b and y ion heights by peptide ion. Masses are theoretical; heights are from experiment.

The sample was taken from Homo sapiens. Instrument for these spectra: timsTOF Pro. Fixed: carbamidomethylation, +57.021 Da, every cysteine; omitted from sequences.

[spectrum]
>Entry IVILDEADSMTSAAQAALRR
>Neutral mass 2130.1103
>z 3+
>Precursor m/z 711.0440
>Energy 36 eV
│ Product m/z │ RelativeIntensity │ assignment │
│ 213.160 │ 17 │ b2 │
│ 331.220 │ 46 │ y2 │
│ 439.328 │ 27 │ b4 │
│ 444.304 │ 53 │ y3 │
│ 522.799 │ 50 │ y10++ │
│ 631.835 │ 82 │ y12++ │
│ 683.397 │ 42 │ b6 │
│ 689.349 │ 100 │ y13++ │
│ 724.867 │ 55 │ y14++ │
│ 785.474 │ 42 │ y7 │
│ 789.389 │ 59 │ y15++ │
│ 846.902 │ 94 │ y16++ │
│ 903.444 │ 45 │ y17++ │
│ 959.986 │ 78 │ y18++ │
│ 1009.520 │ 77 │ y19++ │

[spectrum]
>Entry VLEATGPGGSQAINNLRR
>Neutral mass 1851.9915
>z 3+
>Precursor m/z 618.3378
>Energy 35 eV
│ Product m/z │ RelativeIntensity │ assignment │
│ 213.160 │ 100 │ b2 │
│ 564.815 │ 84 │ y10++ │
│ 641.852 │ 6 │ y12++ │
│ 670.363 │ 60 │ y13++ │
│ 672.390 │ 38 │ y5 │
│ 720.887 │ 60 │ y14++ │
│ 756.406 │ 60 │ y15++ │
│ 820.927 │ 50 │ y16++ │
│ 856.511 │ 71 │ y7 │

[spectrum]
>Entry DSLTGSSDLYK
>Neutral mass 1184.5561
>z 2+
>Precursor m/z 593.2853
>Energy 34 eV
│ Product m/z │ RelativeIntensity │ assignment │
│ 310.176 │ 98 │ y2 │
│ 316.150 │ 38 │ b3 │
│ 561.251 │ 62 │ b6 │
│ 625.319 │ 64 │ y5 │
│ 712.351 │ 100 │ y6 │
│ 769.373 │ 93 │ y7 │
│ 870.420 │ 94 │ y8 │
│ 983.504 │ 44 │ y9 │

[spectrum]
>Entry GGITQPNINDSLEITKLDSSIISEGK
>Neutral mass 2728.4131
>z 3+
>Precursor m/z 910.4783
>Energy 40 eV
│ Product m/z │ RelativeIntensity │ assignment │
│ 329.182 │ 95 │ b4 │
│ 420.209 │ 63 │ y4 │
│ 457.241 │ 54 │ b5 │
│ 533.293 │ 64 │ y5 │
│ 554.293 │ 54 │ b6 │
│ 860.472 │ 6 │ y16++ │
│ 935.468 │ 75 │ y9 │
│ 955.497 │ 56 │ b18++ │
│ 975.007 │ 68 │ y18++ │
│ 1137.097 │ 100 │ y21++ │
│ 1201.126 │ 71 │ y22++ │
│ 1251.650 │ 31 │ y23++ │
│ 1277.695 │ 56 │ y12 │
│ 1519.821 │ 24 │ y14 │

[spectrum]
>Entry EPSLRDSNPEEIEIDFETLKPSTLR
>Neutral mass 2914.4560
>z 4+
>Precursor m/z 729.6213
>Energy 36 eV
│ Product m/z │ RelativeIntensity │ assignment │
│ 288.203 │ 17 │ y2 │
│ 427.219 │ 87 │ b4 │
│ 458.285 │ 82 │ y8++ │
│ 573.336 │ 76 │ y5 │
│ 596.340 │ 70 │ y10++ │
│ 653.854 │ 71 │ y11++ │
│ 684.326 │ 100 │ b12++ │
│ 701.430 │ 35 │ y6 │
│ 710.396 │ 86 │ y12++ │
│ 774.917 │ 77 │ y13++ │
│ 814.515 │ 75 │ y7 │
│ 831.459 │ 75 │ y14++ │
│ 895.980 │ 76 │ y15++ │
│ 899.422 │ 44 │ b8 │
│ 1000.958 │ 54 │ b17++ │
│ 1009.028 │ 98 │ y17++ │
│ 1044.605 │ 24 │ y9 │
│ 1125.517 │ 46 │ b10 │
│ 1306.700 │ 38 │ y11 │

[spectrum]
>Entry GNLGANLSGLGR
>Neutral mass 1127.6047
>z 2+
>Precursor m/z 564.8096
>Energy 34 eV
│ Product m/z │ RelativeIntensity │ assignment │
│ 342.177 │ 57 │ b4 │
│ 345.224 │ 29 │ y3 │
│ 402.246 │ 35 │ y4 │
│ 413.214 │ 29 │ b5 │
│ 489.278 │ 54 │ y5 │
│ 602.362 │ 35 │ y6 │
│ 716.405 │ 34 │ y7 │
│ 727.373 │ 14 │ b8 │
│ 787.442 │ 51 │ y8 │
│ 844.464 │ 100 │ y9 │
│ 957.548 │ 30 │ y10 │

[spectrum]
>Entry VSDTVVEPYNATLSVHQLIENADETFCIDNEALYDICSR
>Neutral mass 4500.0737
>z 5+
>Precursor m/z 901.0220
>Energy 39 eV
│ Product m/z │ RelativeIntensity │ assignment │
│ 403.182 │ 40 │ b4 │
│ 502.251 │ 100 │ b5 │
│ 601.319 │ 34 │ b6 │
│ 730.362 │ 64 │ b7 │
│ 920.957 │ 5 │ b17++ │
│ 990.478 │ 37 │ b9 │
│ 997.477 │ 5 │ y8 │
│ 1104.521 │ 59 │ b10 │
│ 1240.563 │ 63 │ y10 │

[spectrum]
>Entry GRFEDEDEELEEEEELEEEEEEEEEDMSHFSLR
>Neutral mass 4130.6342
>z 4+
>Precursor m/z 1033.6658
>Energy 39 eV
│ Product m/z │ RelativeIntensity │ assignment │
│ 522.303 │ 57 │ y4 │
│ 554.215 │ 75 │ b9++ │
│ 610.757 │ 100 │ b10++ │
│ 675.278 │ 82 │ b11++ │
│ 804.321 │ 47 │ b13++ │
│ 868.842 │ 42 │ b14++ │
│ 883.862 │ 19 │ y14++ │
│ 933.363 │ 58 │ b15++ │
│ 948.384 │ 32 │ y15++ │
│ 978.380 │ 25 │ b8 │
│ 989.905 │ 54 │ b16++ │
│ 1012.905 │ 34 │ y16++ │
│ 1077.426 │ 49 │ y17++ │
│ 1107.422 │ 18 │ b9 │
│ 1198.490 │ 51 │ y19++ │
│ 1220.507 │ 19 │ b10 │
│ 1392.053 │ 48 │ y22++ │
│ 1513.117 │ 23 │ y24++ │

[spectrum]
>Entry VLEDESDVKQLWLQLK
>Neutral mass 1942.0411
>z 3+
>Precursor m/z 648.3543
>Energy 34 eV
│ Product m/z │ RelativeIntensity │ assignment │
│ 501.340 │ 41 │ y4 │
│ 528.832 │ 19 │ y8++ │
│ 586.272 │ 67 │ b5 │
│ 687.419 │ 84 │ y5 │
│ 743.917 │ 97 │ y12++ │
│ 801.430 │ 100 │ y13++ │
│ 865.952 │ 99 │ y14++ │
│ 887.399 │ 53 │ b8 │
│ 922.494 │ 76 │ y15++ │
│ 1056.656 │ 50 │ y8 │

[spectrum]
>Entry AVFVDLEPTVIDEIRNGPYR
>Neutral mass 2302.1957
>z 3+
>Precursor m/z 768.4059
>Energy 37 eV
│ Product m/z │ RelativeIntensity │ assignment │
│ 318.181 │ 78 │ b3 │
│ 417.250 │ 23 │ b4 │
│ 438.246 │ 23 │ y7++ │
│ 492.257 │ 11 │ y4 │
│ 502.767 │ 57 │ y8++ │
│ 532.277 │ 38 │ b5 │
│ 560.281 │ 15 │ y9++ │
│ 606.299 │ 35 │ y5 │
│ 616.823 │ 17 │ y10++ │
│ 645.361 │ 16 │ b6 │
│ 666.357 │ 27 │ y11++ │
│ 716.881 │ 32 │ y12++ │
│ 762.401 │ 36 │ y6 │
│ 765.407 │ 100 │ y13++ │
│ 774.403 │ 48 │ b7 │
│ 829.928 │ 70 │ y14++ │
│ 875.485 │ 23 │ y7 │
│ 886.471 │ 38 │ y15++ │
│ 934.991 │ 23 │ b17++ │
│ 943.984 │ 86 │ y16++ │
│ 993.518 │ 72 │ y17++ │
│ 1004.527 │ 15 │ y8 │
│ 1067.052 │ 32 │ y18++ │
│ 1116.587 │ 25 │ y19++ │
│ 1232.638 │ 21 │ y10 │

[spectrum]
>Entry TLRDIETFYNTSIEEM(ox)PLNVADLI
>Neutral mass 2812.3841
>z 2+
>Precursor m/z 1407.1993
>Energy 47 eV
│ Product m/z │ RelativeIntensity │ assignment │
│ 371.240 │ 52 │ b3 │
│ 486.267 │ 20 │ b4 │
│ 530.318 │ 37 │ y5 │
│ 599.351 │ 82 │ b5 │
│ 644.361 │ 60 │ y6 │
│ 728.394 │ 41 │ b6 │
│ 829.441 │ 49 │ b7 │
│ 854.498 │ 100 │ y8 │
│ 976.510 │ 71 │ b8 │
│ 1001.534 │ 28 │ y9 │
│ 1130.576 │ 16 │ y10 │
│ 1139.573 │ 43 │ b9 │
│ 1253.616 │ 35 │ b10 │
│ 1259.619 │ 59 │ y11 │
│ 1354.664 │ 7 │ b11 │
│ 1554.780 │ 39 │ b13 │
│ 1674.825 │ 16 │ y15 │

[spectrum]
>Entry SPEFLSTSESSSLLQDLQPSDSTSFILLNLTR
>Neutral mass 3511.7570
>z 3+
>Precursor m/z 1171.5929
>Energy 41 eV
│ Product m/z │ RelativeIntensity │ assignment │
│ 389.251 │ 55 │ y3 │
│ 461.203 │ 47 │ b4 │
│ 503.294 │ 33 │ y4 │
│ 574.287 │ 40 │ b5 │
│ 616.378 │ 43 │ y5 │
│ 661.319 │ 58 │ b6 │
│ 729.462 │ 42 │ y6 │
│ 762.367 │ 12 │ b7 │
│ 782.422 │ 100 │ y14++ │
│ 842.546 │ 56 │ y7 │
│ 846.452 │ 62 │ y15++ │
│ 849.399 │ 70 │ b8 │
│ 902.994 │ 35 │ y16++ │
│ 978.441 │ 36 │ b9 │
│ 989.614 │ 33 │ y8 │
│ 1076.646 │ 46 │ y9 │
│ 1152.505 │ 47 │ b11 │
│ 1352.622 │ 13 │ b13 │
│ 1465.706 │ 23 │ b14 │
│ 1470.246 │ 37 │ y27++ │
│ 1563.838 │ 36 │ y14 │
│ 1593.764 │ 11 │ b15 │